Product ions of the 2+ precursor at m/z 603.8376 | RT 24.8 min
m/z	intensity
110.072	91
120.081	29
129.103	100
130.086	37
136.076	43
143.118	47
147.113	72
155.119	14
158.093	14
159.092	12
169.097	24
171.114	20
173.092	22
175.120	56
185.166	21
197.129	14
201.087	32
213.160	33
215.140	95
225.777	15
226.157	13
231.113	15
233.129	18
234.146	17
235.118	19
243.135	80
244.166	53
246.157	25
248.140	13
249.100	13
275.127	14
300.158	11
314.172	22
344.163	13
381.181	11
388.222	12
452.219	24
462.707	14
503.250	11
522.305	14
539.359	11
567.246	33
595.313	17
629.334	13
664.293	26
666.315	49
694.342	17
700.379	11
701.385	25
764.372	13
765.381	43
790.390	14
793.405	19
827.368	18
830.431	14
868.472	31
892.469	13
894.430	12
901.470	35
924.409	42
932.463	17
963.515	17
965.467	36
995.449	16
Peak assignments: 147.113 -> y1 +K | 244.166 -> y2 +P | 171.114 -> b2 +GI | 694.342 -> b7 | 793.405 -> b8 +V | 892.469 -> b9 +V | 963.515 -> b10 +A | 129.103 -> y1-18 | 130.086 -> y1-17 | 226.157 -> y2-18 | 143.118 -> a2 | 110.072 -> Imm-H
Peptide: GITGPHMVVAPK (confident)
PTMs: none | Chemical formula: C54H91N15O14S | Calculated mass: 1205.6591 Da | Precursor error: +1.3 ppm | Matched intensity: 29% | Cleavages seen: 6 of 11 | Measured neutral mass: 1205.661 Da | Order taken from the database: G1-I2, T3-M7

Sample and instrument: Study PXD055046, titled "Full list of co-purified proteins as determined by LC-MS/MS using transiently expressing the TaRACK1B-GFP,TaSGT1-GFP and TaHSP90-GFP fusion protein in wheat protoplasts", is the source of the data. In terms of species, the sample is from Triticum aestivum. GFP-tagged wheat proteins TaRACK1B, TaSGT1 and TaHSP90 were transiently expressed in wheat protoplasts and immunoprecipitated to identify their co-purifying interacting proteins by LC-MS/MS. Each run holds the pull-down of one bait protein. Sample details: material: protoplasts; genotype: transient expression of TaSGT1-GFP; treatment: bait TaSGT1-GFP; time: 16 h after transfection; extract: immunoprecipitation eluate. The protease here was trypsin. Fragmentation: HCD.